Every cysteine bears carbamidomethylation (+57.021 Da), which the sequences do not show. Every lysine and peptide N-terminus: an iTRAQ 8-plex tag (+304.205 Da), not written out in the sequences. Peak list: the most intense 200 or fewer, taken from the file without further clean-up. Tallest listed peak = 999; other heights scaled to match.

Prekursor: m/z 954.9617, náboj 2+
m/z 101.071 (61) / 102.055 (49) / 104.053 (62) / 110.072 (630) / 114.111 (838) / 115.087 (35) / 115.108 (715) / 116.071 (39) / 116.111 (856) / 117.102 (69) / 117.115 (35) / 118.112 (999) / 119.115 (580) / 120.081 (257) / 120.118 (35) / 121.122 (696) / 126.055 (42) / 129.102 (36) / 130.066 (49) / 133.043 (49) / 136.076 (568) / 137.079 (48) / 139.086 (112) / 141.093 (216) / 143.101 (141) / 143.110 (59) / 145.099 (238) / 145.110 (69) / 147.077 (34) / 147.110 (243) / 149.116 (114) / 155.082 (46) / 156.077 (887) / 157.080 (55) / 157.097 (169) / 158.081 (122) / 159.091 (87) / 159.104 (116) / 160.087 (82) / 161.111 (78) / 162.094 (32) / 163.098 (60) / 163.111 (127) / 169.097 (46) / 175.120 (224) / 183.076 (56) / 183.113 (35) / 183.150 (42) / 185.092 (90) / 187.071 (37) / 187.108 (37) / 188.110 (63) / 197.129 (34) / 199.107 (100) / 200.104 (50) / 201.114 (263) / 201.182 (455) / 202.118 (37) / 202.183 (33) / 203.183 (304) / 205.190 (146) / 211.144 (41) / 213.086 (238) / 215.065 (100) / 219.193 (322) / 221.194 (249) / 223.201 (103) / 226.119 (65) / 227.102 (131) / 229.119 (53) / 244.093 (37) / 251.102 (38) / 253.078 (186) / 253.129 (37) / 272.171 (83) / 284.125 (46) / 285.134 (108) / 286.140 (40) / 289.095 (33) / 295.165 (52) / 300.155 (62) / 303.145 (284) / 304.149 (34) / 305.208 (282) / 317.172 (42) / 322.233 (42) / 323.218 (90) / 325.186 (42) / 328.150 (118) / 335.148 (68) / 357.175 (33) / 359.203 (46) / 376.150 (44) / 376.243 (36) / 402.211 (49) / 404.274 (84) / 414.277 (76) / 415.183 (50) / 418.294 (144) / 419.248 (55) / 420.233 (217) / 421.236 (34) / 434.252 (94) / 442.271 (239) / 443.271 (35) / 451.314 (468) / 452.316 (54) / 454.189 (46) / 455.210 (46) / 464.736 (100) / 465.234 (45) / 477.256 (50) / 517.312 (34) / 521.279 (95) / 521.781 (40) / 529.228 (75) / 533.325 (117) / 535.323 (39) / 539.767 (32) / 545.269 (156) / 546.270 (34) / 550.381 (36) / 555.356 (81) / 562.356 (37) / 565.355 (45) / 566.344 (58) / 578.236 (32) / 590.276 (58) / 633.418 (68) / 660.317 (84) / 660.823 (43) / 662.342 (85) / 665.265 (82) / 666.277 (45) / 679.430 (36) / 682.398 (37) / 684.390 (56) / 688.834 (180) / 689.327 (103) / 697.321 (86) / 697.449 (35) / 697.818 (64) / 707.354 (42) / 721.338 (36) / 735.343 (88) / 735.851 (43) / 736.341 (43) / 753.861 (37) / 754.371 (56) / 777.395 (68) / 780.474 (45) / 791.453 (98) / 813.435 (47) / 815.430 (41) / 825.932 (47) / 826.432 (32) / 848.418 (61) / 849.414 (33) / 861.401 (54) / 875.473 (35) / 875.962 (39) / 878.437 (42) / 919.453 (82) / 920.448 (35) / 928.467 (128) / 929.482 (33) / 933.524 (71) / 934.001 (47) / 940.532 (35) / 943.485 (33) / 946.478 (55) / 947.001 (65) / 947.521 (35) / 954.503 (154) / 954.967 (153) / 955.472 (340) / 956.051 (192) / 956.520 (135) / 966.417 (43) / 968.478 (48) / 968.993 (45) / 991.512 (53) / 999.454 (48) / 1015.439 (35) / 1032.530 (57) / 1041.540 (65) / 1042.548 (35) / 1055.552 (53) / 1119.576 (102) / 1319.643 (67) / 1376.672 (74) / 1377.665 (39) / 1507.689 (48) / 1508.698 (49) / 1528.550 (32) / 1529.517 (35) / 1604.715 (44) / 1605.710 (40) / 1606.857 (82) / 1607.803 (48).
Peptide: HIEEDLYDGMVFH
Confidence: almost certain
Close rivals: nothing close
Modified residues: only the fixed ones
Formula: C79[13C]7H125N20[15N]O26S
Backbone bonds with an ion: 11 of 12
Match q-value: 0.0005
Observed mass: 1907.909 Da
Termini: one end was not made by the enzyme
Order taken from the database: Y7-D8
Marked peaks: 118.112 = tag reporter, 156.077 = y1, 116.111 = tag reporter, 114.111 = tag reporter, 115.108 = tag reporter, 121.122 = tag reporter, 110.072 = imm(H), 119.115 = tag reporter, 136.076 = imm(Y), 303.145 = y2, 442.271 = b1, 688.834 = b9++, 928.467 = b5, 285.134 = y2-H2O, 521.279 = b6++, 660.317 = b8++, 555.356 = b2, 414.277 = a1, 1376.672 = b9, 117.102 = tag reporter, 1319.643 = b8, 1041.540 = b6, 104.053 = imm(M), 590.276 = y5, 684.390 = b3, 157.080 = y1 isotope, 102.055 = imm(E), 402.211 = y3, 1508.698 = b10 isotope, 1507.689 = b10, 137.079 = imm(Y) isotope, 813.435 = b4, 660.823 = b8++ isotope, 521.781 = b6++ isotope, 286.140 = y2-H2O isotope, 1377.665 = b9 isotope, 1042.548 = b6 isotope, 120.118 = tag reporter, 117.115 = tag reporter, 443.271 = b1 isotope, 304.149 = y2 isotope

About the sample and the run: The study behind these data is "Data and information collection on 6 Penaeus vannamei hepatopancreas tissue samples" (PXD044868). Sample: Penaeus vannamei. Recorded for this sample: material: hepatopancreas; treatment: white spot syndrome virus infection; time: 12 h post infection. Proteins were subjected to digestion with trypsin. Tandem mass spectra were obtained on Q Exactive HF.